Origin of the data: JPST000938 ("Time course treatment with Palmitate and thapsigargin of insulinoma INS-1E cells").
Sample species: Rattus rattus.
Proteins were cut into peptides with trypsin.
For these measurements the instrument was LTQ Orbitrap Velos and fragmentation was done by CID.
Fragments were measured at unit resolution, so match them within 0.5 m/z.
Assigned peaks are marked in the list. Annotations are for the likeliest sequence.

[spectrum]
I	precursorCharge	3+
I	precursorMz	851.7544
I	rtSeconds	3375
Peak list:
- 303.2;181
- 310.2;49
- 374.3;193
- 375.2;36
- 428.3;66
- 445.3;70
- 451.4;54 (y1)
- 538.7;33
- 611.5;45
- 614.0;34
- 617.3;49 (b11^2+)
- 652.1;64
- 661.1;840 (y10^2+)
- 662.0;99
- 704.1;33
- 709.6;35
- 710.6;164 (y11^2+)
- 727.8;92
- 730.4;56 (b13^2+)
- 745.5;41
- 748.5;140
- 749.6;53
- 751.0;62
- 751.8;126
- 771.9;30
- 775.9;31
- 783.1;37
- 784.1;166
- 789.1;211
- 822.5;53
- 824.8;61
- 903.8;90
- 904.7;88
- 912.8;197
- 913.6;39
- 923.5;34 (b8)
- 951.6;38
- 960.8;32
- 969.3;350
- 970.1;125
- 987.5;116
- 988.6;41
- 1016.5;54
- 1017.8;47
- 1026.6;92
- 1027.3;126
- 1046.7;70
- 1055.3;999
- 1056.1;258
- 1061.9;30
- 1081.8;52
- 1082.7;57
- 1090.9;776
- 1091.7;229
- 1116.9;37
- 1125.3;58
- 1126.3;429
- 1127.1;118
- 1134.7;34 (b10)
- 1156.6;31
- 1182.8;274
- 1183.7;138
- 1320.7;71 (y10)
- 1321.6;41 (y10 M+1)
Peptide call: [Acetyl]-DHSLGWQGNPVPEDGTEAGIK[iTRAQ8plex]
Reliability: probable, 90%
Elemental formula: C104[13C]7H169N30[15N]O38
Bond coverage: 5 of 20
Residues the ladder does not order: D1-G8, N9-P10, P12-E13, D14-I20